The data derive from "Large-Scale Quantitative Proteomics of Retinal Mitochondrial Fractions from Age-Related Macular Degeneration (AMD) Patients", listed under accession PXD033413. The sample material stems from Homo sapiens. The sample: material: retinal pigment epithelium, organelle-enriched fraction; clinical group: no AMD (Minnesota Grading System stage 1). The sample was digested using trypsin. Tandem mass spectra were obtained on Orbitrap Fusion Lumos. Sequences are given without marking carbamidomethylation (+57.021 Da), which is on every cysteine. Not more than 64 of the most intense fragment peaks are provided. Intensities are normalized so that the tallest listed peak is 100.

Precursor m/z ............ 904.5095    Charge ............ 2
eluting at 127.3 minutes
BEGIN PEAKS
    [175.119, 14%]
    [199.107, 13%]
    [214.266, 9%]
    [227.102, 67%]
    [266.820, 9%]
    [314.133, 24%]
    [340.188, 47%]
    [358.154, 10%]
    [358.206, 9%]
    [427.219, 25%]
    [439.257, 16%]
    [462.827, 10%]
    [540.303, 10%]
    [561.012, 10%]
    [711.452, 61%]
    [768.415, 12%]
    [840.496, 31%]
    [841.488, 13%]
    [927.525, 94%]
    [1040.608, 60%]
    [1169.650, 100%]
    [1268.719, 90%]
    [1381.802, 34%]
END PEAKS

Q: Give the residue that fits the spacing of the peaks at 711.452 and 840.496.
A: A gap of 129.044 fits glutamate (E), residue mass 129.043.

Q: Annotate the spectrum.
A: y1 +R (175.119) | y6 (711.452) | y7 +E (840.496) | y8 +S (927.525) | y9 +L (1040.608) | y10 +E (1169.650) | y11 +V (1268.719) | y12 +I (1381.802) | b4 (427.219) | b5 +I (540.303) | b7 +VE (768.415) | internal PE-CO (199.107) | internal PE (227.102) | internal SPE (314.133) | internal PEI (340.188) | internal PEIV (439.257)

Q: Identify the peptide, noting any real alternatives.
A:
1) LSPEIVELSEPLQVVR: 99%

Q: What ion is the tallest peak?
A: The m/z 1169.650 peak is y10, meaning the last 10 residues (ELSEPLQVVR), charge 1+.

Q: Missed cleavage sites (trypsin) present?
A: None.